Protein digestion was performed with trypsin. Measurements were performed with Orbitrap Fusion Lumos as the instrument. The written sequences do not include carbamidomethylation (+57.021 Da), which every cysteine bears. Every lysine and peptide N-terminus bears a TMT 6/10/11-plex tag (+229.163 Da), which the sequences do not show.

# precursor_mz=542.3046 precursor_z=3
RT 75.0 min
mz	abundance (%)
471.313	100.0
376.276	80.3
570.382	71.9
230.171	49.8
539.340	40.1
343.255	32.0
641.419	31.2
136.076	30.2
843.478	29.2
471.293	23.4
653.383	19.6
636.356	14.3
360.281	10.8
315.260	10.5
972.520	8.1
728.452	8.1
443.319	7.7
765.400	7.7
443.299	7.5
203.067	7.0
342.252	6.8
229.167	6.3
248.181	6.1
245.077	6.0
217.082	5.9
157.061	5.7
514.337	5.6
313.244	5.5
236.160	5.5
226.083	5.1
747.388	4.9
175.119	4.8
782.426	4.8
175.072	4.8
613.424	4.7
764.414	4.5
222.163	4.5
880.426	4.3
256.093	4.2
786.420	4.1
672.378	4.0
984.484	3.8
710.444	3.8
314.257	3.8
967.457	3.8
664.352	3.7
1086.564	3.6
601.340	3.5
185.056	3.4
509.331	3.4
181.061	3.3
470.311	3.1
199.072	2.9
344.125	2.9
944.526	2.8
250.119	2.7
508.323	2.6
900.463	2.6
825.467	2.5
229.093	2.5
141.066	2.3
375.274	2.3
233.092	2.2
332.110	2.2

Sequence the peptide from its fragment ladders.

The 3+ precursor at m/z 542.3046 corresponds to a neutral mass of 1623.892 Da.

y-ion series, C-terminus onward, starting at 19.018 (water plus a proton):
y1 376.276: +357.258 = K(+229.16)
y2 539.340: +163.064 = Y
y3 653.383: +114.043 = N
y4 782.426: +129.043 = E
y6 984.484: +202.058 = possibly A + M, or D + S
Between the last y ion and the whole peptide (MH+): 640.42 = a gap, left open

Series: b; read from: N-terminus; start: a proton (1.007):
b1 343.255: +342.248 = L/I with the terminal +229.16
b2 471.313: +128.058 = Q
b3 570.382: +99.069 = V
b4 641.419: +71.037 = A
b5 728.452: +87.033 = S
b6 843.478: +115.026 = D
b7 972.520: +129.042 = E
b8 1086.564: +114.044 = N
Step from the final b ion to the whole peptide (MH+ - H2O): 520.32 = possibly K(+229.16) + Y

matched_peptide = LQVASDENYK; calculated_mass = 1623.887 Da. The ladders do not distinguish L from I.

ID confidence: secure
Peaks accounted for:
* 136.08 = imm. Y
* 175.07 = int(SD-CO)
* 185.06 = int(SD-H2O)
* 203.07 = int(SD)
* 217.08 = int(DE-CO)
* 230.17 = tag ion
* 245.08 = int(DE)
* 315.26 = a1
* 332.11 = int(SDE)
* 343.26 = b1
* 376.28 = y1
* 443.32 = a2
* 471.31 = b2
* 539.34 = y2
* 570.38 = b3
* 613.42 = a4
* 636.36 = y3-NH3
* 641.42 = b4
* 653.38 = y3
* 710.44 = b5-H2O
* 728.45 = b5
* 764.41 = y4-H2O
* 765.40 = y4-NH3
* 782.43 = y4
* 825.47 = b6-H2O
* 843.48 = b6
* 880.43 = y5-NH3
* 944.53 = a7
* 967.46 = y6-NH3
* 972.52 = b7
* 984.48 = y6
* 1086.56 = b8